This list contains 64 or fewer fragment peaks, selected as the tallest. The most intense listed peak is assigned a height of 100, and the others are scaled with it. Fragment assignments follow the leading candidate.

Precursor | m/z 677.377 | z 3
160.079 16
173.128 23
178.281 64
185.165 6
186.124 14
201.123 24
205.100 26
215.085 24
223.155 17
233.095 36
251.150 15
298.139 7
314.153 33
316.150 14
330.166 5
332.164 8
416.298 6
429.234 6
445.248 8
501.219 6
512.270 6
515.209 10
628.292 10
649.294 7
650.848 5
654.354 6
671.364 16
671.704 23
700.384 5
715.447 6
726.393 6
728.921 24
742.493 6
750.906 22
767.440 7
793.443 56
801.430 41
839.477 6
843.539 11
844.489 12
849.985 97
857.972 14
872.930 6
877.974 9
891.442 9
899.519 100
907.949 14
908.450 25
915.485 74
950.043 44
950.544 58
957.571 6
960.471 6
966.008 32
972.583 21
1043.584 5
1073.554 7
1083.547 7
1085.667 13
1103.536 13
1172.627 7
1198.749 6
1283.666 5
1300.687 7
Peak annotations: 173.128 -> internal TV-28 | 201.123 -> internal TV | 205.100 -> a2 | 215.085 -> b2-18 | 233.095 -> b2 | 314.153 -> b3-18 | 332.164 -> b3 | 416.298 -> y3 | 445.248 -> b4 | 501.219 -> internal LEEE | 671.704 -> parent-17^3 | 728.921 -> y12^2 | 742.493 -> y6 | 793.443 -> y13^2 | 843.539 -> y7 | 849.985 -> y14^2 | 899.519 -> y15^2 | 950.043 -> y16^2 | 950.544 -> y16^2 13C | 972.583 -> y8 | 1085.667 -> y9 | 1198.749 -> y10
Proposed peptides:
1. MTVLEEELLETNLVIRK - high
Formula: C89H156N22O29S; Theoretical neutral mass: 2029.1129 Da; Backbone bonds with an ion: 11 of 16; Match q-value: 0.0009; Source protein: Uncharacterized protein YqzD (yqzD, O32022); Residues: 51-67; Neutral mass: 2029.109 Da; Stretches of unproven order: N12-V14, I15-K17

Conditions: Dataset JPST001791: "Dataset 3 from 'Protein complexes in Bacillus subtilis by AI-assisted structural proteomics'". Species: Bacillus subtilis subsp. subtilis str. 168. Proteolysis: trypsin. Instrument for these spectra: Orbitrap Fusion Lumos.